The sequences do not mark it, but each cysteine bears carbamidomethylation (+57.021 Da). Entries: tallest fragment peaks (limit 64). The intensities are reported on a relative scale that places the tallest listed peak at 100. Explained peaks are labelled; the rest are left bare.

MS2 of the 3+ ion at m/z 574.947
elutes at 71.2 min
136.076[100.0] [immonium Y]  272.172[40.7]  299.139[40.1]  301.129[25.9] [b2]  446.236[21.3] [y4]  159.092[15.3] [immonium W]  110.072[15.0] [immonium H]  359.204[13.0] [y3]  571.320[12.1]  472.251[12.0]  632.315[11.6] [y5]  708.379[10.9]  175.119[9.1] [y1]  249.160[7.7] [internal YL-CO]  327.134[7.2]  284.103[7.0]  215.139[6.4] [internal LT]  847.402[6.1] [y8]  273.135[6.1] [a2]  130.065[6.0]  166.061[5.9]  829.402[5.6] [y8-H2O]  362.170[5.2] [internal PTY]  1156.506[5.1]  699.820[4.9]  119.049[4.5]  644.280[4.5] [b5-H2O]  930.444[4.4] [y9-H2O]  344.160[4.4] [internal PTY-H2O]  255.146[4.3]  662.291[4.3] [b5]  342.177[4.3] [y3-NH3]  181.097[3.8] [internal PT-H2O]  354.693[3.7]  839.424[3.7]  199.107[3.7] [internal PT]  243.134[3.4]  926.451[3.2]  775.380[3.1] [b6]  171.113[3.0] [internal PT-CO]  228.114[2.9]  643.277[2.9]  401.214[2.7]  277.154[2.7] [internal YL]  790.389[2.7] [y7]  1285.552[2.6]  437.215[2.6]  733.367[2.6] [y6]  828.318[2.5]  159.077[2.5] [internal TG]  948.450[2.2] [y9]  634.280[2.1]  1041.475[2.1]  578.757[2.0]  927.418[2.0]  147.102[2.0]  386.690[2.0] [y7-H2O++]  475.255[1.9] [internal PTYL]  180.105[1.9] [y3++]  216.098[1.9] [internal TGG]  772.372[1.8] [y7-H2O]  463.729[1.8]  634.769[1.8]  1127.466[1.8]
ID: YHPTYLTGGTWSPSR - 98%
Modifications: none | Formula: C79H111N21O23 | Theoretical neutral mass: 1721.8162 Da | Explained intensity: 60% | Bond coverage: 10 of 14 | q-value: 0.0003 | Neutral mass: 1721.819 Da

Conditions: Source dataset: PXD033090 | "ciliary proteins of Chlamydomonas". Material from Chlamydomonas reinhardtii was analysed. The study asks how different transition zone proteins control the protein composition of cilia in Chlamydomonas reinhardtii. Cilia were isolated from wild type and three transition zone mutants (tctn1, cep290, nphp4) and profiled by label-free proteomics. The sample: strain: 21gr (CC-1690, mt+); genotype: wild type; material: cilia. Digest: trypsin. Recorded with HCD fragmentation (instrument: Q Exactive HF).